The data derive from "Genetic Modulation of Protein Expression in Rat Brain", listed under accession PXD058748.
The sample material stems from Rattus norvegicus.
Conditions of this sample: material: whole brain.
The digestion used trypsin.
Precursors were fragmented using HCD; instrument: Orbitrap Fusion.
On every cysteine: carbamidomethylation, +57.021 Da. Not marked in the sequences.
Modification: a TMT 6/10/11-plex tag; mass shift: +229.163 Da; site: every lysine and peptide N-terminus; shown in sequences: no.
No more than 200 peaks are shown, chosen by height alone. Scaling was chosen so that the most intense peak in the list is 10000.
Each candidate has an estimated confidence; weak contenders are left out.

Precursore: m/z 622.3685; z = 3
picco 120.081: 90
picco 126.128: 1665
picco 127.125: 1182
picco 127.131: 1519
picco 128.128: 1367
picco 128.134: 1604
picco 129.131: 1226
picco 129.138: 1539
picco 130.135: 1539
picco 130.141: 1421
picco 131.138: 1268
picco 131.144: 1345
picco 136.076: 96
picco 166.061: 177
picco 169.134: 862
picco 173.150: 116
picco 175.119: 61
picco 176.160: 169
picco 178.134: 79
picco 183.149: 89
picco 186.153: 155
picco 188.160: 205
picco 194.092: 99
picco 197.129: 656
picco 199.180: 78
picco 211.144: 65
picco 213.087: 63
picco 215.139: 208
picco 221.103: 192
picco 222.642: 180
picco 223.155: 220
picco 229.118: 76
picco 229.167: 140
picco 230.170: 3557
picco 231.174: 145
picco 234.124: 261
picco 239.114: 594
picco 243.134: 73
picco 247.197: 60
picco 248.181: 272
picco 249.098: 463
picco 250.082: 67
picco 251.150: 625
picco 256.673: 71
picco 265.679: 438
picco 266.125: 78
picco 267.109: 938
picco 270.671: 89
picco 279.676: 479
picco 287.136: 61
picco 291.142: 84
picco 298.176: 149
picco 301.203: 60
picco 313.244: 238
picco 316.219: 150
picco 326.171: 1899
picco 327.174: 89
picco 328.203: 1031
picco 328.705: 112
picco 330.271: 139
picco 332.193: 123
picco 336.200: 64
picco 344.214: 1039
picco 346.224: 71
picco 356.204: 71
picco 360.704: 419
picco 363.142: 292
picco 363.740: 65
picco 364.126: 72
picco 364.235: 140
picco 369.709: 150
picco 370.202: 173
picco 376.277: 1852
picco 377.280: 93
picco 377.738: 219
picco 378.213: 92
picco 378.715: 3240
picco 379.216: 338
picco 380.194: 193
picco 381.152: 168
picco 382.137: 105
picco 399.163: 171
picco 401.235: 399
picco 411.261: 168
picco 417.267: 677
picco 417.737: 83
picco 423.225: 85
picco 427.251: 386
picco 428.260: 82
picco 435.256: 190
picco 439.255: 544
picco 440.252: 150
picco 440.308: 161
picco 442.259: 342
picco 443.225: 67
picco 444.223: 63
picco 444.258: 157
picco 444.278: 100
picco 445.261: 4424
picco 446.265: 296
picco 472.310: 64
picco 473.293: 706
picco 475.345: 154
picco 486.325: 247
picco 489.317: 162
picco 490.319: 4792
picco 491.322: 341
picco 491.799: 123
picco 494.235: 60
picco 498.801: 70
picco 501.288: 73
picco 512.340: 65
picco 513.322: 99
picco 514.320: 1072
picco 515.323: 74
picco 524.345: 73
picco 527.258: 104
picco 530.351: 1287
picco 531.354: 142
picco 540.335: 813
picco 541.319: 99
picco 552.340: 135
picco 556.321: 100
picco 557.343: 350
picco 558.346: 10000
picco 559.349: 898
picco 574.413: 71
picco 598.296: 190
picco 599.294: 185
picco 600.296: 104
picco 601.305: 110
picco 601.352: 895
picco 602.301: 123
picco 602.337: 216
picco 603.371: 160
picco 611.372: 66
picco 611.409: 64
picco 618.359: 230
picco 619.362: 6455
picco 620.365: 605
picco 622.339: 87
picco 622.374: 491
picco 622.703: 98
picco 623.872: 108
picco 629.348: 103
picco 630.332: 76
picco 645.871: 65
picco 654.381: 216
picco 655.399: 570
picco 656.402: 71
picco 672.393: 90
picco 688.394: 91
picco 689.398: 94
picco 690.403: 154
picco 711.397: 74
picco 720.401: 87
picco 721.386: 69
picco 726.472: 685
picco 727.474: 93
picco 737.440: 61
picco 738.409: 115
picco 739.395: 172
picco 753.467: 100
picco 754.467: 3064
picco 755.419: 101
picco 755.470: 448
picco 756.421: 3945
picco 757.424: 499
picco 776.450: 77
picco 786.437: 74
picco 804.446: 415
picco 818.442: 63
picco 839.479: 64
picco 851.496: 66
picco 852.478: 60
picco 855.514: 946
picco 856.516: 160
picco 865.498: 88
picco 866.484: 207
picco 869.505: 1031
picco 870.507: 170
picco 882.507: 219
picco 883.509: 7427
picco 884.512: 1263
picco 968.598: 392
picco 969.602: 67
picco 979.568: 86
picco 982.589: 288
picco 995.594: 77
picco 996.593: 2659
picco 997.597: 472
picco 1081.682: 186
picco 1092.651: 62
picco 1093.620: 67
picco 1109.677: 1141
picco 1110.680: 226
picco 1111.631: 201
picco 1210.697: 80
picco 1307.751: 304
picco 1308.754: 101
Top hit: NTLPVELLHENK
Assignment confidence: very high
Runners-up: none in contention
Formula: C78[13C]8H143N19[15N]2O24
Cleavages seen: 11 of 11
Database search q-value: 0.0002
Protein match: Reticulon-3 (Rtn3, Q6RJR6)
Taxon: Rattus norvegicus
Precursor neutral mass: 1864.084 Da
Identified fragments: 126.128: tag reporter, 127.125: tag reporter, 127.131: tag reporter, 128.128: tag reporter, 128.134: tag reporter, 129.131: tag reporter, 129.138: tag reporter, 130.135: tag reporter, 130.141: tag reporter, 131.138: tag reporter, 131.144: tag reporter, 169.134: internal-PV-CO, 183.149: internal-LP-CO, 197.129: internal-PV, 211.144: internal-LP, 215.139: internal-TL, 223.155: internal-LH-CO, 229.118: internal-VE, 230.170: intact tag, 231.174: intact tag isotope, 239.114: internal-HE-CO, 243.134: internal-EL, 249.098: internal-HE-H2O, 251.150: internal-LH, 267.109: internal-HE, 316.219: a1, 326.171: internal-PVE, 327.174: internal-PVE isotope, 344.214: b1, 363.142: internal-HEN-H2O, 364.235: internal-LLH, 369.709: y4-H2O++, 370.202: y4-NH3++, 376.277: y1, 377.280: y1 isotope, 378.715: y4++, 379.216: y4++ isotope, 380.194: internal-LHE, 381.152: internal-HEN, 411.261: internal-TLPV, 417.267: a2, 427.251: b2-H2O, 435.256: y5++, 439.255: internal-LPVE, 445.261: b2, 446.265: b2 isotope, 472.310: y2-H2O, 473.293: y2-NH3, 490.319: y2, 491.322: y2 isotope, 491.799: y6++, 494.235: internal-LHEN, 530.351: a3, 531.354: a3 isotope, 540.335: b3-H2O, 541.319: b3-NH3, 552.340: internal-PVELL, 556.321: y7++, 558.346: b3, 559.349: b3 isotope, 601.352: y3-H2O, 602.337: y3-NH3, 619.362: y3, 620.365: y3 isotope, 622.374: parent+++, 622.703: parent+++ isotope, 645.871: y9-NH3++, 654.381: y9++, 655.399: b4, 656.402: b4 isotope, 688.394: b10++, 689.398: internal-PVELLH, 726.472: a5, 727.474: a5 isotope, 737.440: b5-NH3, 738.409: y4-H2O, 739.395: y4-NH3, 754.467: b5, 755.470: b5 isotope, 756.421: y4, 757.424: y4 isotope, 851.496: y5-H2O, 852.478: y5-NH3, 855.514: a6, 856.516: a6 isotope, 865.498: b6-H2O, 866.484: b6-NH3, 869.505: y5, 870.507: y5 isotope, 883.509: b6, 884.512: b6 isotope, 968.598: a7, 969.602: a7 isotope, 979.568: b7-NH3, 982.589: y6, 996.593: b7, 997.597: b7 isotope, 1081.682: a8, 1092.651: b8-NH3, 1093.620: y7-H2O, 1109.677: b8, 1110.680: b8 isotope, 1111.631: y7, 1210.697: y8, 1307.751: y9, 1308.754: y9 isotope